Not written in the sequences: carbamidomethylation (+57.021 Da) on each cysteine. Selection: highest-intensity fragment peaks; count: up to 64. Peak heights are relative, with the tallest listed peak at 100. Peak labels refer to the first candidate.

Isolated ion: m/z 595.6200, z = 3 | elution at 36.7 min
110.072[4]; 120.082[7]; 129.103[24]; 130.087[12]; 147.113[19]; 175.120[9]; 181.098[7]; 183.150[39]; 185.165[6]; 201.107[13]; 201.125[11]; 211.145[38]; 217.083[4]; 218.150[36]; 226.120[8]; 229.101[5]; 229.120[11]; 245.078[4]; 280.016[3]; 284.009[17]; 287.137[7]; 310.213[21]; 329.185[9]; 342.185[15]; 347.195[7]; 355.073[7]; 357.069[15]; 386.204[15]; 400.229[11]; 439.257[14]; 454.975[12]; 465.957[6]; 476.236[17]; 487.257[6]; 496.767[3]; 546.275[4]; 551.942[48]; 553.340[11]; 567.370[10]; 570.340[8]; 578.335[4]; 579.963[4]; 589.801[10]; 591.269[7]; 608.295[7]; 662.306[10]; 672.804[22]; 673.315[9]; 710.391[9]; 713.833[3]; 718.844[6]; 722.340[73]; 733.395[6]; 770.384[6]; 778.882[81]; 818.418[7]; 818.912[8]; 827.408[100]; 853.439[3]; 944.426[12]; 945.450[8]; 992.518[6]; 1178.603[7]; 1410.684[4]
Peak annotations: y1-H2O 129.103 | y1-NH3 130.087 | y1 147.113 | PL-CO internal 183.150 | a2 201.107 | y2-NH3 201.125 | PL internal 211.145 | DE-CO internal 217.083 | y2 218.150 | PQ internal 226.120 | b2 229.101 | VE internal 229.120 | DE internal 245.078 | PLV internal 310.213 | y3-H2O 329.185 | b3 342.185 | y3 347.195 | PLVE internal 439.257 | y4 476.236 | y15^3 551.942 | y5 591.269 | y6 662.306 | y12^2 672.804 | y13-NH3^2 713.833 | y13^2 722.340 | y14^2 778.882 | y15^2 827.408 | y9 944.426
Top hit: MPLVERDGPQADEEAK
Match confidence: very strong, 99%
Alternative assignments: nothing close
Modified residues: none
Precursor mass error: -1.6 ppm
Matched intensity: 71%
Taxon: Homo sapiens

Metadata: The sample under study is from Homo sapiens. enzyme=trypsin. Precursor fragmentation: HCD.